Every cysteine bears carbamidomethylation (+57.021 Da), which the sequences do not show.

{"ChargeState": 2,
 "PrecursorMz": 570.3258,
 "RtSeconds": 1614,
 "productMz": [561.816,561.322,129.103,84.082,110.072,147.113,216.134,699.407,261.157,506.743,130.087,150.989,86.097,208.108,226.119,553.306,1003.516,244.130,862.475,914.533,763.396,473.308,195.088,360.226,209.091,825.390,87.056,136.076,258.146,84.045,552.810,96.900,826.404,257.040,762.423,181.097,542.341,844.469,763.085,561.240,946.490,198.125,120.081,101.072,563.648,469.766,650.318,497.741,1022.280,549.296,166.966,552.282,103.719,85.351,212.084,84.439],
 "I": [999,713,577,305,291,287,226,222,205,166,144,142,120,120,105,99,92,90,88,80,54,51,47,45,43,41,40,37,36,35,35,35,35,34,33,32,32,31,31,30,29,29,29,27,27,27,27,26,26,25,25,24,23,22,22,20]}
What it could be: {"QPSKPEIVNK": "firm, 99%"}
PTMs: none; Precursor mass error: +2.1 ppm; Share of listed intensity explained: 75%; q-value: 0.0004; Order not shown by the fragments: Q1-P2, S3-K4, P5-E6
Assignments: immonium E-18 = 84.045 | immonium K-17 = 84.082 | immonium L/I = 86.097 | immonium N = 87.056 | a1 = 101.072 | y1-18 = 129.103 | y1-17 = 130.087 | y1 = 147.113 | a2 = 198.125 | b2-18 = 208.108 | b2-17 = 209.091 | internal-SK = 216.134 | b2 = 226.119 | y2-17 = 244.130 | y2 = 261.157 | y3 = 360.226 | y4 = 473.308 | prec-18(2+) = 561.322 | prec-17(2+) = 561.816 | b6-17 = 650.318 | y6 = 699.407 | b7-18 = 762.423 | b7-17 = 763.396 | b8-17 = 862.475 | y8 = 914.533

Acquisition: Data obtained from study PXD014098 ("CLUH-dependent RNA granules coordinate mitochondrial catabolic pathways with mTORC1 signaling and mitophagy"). Organism: Mus musculus. Conditions of this sample: material: primary hepatocytes; genotype: liver-specific Cluh knockout. The peptides result from digestion with trypsin. Mass spectrometer: Q Exactive. Fragmentation method: HCD.